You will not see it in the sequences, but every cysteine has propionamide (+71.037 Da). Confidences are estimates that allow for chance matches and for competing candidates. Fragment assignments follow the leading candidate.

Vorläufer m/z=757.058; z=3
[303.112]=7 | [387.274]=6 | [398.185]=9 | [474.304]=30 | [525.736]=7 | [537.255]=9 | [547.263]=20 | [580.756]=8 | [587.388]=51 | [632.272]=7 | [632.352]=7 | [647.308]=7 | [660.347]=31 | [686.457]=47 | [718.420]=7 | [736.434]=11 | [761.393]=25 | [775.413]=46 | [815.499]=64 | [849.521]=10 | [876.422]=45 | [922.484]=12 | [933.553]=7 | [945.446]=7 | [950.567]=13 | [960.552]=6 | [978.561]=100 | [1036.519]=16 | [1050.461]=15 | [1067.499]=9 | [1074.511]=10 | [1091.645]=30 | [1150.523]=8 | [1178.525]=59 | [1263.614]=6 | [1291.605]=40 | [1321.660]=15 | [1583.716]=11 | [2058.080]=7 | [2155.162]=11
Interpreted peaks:
- 387.27: y3
- 474.30: y4
- 587.39: y5
- 686.46: y6
- 815.50: y7
- 978.56: y8
- 1091.65: y9
- 547.26: b4
- 660.35: b5
- 761.39: b6
- 876.42: b7
- 1050.46: b8
- 525.74: b8^2
- 1178.53: b9
- 1291.61: b10
- 1583.72: b12
- 960.55: y8-H2O
- 580.76: b9-H2O^2
- 632.35: a5
- 1150.52: a9
- 1263.61: a10
- 303.11: internal CQ
Match: DRFQLTDCQIYEVLSVIR
Probability: 99%
Modified residues: only the fixed ones; Molecular formula: C100H161N27O31S; Calculated mass: 2268.1573 Da; Explained intensity: 75%; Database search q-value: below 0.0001; Species: Homo sapiens; Precursor neutral mass: 2268.152 Da; Stretches of unproven order: D1-Q4, V16-R18

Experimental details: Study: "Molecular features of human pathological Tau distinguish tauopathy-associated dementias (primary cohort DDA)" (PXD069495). Sample species: Homo sapiens. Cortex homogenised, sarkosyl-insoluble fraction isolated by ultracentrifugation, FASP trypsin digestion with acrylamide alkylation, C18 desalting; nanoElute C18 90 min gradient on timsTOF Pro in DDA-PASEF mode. Conditions of this sample: material: cerebral cortex; clinical group: chronic traumatic encephalopathy; extract: sarkosyl-insoluble fraction. The protease here was trypsin. Run on timsTOF Pro.